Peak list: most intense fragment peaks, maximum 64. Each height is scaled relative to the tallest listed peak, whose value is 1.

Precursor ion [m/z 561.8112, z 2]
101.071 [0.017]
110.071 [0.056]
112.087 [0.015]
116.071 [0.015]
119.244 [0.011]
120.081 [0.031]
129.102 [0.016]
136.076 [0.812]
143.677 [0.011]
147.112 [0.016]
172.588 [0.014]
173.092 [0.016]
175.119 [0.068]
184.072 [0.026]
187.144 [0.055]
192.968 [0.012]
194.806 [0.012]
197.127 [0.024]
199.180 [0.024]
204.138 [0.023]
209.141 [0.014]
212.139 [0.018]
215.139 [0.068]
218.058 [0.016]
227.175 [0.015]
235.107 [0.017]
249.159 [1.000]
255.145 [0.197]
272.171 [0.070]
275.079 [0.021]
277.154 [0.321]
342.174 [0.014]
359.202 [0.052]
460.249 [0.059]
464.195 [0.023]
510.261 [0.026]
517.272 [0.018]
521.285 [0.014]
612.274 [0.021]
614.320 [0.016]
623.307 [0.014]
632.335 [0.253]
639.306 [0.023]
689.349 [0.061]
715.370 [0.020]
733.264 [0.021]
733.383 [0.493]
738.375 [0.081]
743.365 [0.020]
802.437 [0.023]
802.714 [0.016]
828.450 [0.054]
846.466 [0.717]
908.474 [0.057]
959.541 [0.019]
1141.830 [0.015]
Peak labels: y1 = 175.119, y2 = 272.171, y3 = 359.202, y4 = 460.249, y6 = 632.335, y7 = 733.383, y8 = 846.466, y9 = 959.541, b2 = 277.154, y2-NH3 = 255.145, y3-NH3 = 342.174, y6-H2O = 614.320, y7-H2O = 715.370, y8-H2O = 828.450, a2 = 249.159, int. TA = 173.092, int. LT-CO = 187.144, int. LT-H2O = 197.127, int. IL-CO = 199.180, int. LT = 215.139, int. IL = 227.175, immonium R-NH3 = 112.087, immonium Y = 136.076
Match: YILTATTSPR
Probability correct: 0.99
Modifications: none
Formula: C50H83N13O16
Calculated monoisotopic mass: 1121.6081 Da
Bond coverage: 8 of 9
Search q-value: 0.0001
Protein: Eukaryotic translation initiation factor 2A (NCU06099, Q7S5I8)
Residues: 373-382
Organism: Neurospora crassa
Neutral mass: 1121.608 Da
Order not fixed by the main ion series: A5-T6

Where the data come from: Source organism: Neurospora crassa. Recorded for this sample: strain: FGSC 2489; genotype: wild type; medium: Vogel's salts, pre-grown on 2% sucrose; treatment: glucomannodextrins; dose: 2 mM; time: 2 minute. Proteins were cut into peptides with trypsin. Acquisition instrument: Q Exactive.